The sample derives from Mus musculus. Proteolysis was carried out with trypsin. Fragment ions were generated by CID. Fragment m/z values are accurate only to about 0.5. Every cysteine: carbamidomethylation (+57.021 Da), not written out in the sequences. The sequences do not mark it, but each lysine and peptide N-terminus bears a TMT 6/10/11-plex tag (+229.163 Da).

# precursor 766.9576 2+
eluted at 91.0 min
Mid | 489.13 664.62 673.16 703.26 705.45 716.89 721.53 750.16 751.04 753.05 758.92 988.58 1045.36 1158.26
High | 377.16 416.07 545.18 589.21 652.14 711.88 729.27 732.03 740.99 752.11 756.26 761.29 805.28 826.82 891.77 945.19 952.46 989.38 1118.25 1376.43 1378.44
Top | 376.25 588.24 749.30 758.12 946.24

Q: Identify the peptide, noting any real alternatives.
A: WEALTDVLK (99%)

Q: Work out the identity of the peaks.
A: 376.25 [y1], 416.07 [b1], 489.13 [y2], 545.18 [b2], 588.24 [y3 or a3], 703.26 [y4], 729.27 [b4], 758.12 [p-H2O^2+], 988.58 [y7]

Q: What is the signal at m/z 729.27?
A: The ion b4 gives the peak at m/z 729.27; it corresponds to the first 4 residues (WEAL), charge 1+.

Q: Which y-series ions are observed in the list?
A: y1, y2, y4 and y7.